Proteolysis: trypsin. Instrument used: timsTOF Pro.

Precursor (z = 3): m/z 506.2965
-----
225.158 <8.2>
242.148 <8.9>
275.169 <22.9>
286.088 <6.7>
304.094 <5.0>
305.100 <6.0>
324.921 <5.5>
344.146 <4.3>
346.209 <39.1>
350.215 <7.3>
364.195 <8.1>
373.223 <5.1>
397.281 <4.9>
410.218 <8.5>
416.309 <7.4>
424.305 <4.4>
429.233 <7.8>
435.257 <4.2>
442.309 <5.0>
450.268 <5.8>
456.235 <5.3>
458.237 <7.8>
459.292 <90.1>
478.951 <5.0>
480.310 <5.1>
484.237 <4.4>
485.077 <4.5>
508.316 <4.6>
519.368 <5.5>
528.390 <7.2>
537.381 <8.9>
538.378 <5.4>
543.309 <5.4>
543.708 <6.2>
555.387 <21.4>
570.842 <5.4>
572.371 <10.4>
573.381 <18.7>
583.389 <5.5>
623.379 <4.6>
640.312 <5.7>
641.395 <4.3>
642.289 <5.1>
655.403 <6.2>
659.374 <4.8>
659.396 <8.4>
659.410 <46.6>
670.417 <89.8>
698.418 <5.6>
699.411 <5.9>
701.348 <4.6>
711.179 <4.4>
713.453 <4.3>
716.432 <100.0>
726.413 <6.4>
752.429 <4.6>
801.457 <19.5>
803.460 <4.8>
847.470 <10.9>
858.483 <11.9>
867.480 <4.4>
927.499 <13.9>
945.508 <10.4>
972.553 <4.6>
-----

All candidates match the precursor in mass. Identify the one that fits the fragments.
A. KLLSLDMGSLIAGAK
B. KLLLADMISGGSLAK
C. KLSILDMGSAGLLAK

A (KLLSLDMGSLIAGAK). The b and y ion matches total 13 for A, 0 for B and 10 for C.

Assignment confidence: near certain, 99%
Peak labels: 225.158 [b(2)-17], 242.148 [int IAG], 275.169 [y(3)], 304.094 [int DMG], 346.209 [y(4)], 429.233 [int LSLD], 442.309 [b(4)], 459.292 [y(5)], 537.381 [b(5)-18], 555.387 [b(5)], 572.371 [y(6)], 641.395 [y(7)-18], 659.410 [y(7)], 670.417 [b(6)], 698.418 [y(8)-18], 699.411 [y(8)-17], 716.432 [y(8)], 801.457 [b(7)], 847.470 [y(9)], 858.483 [b(8)], 927.499 [b(9)-18], 945.508 [b(9)]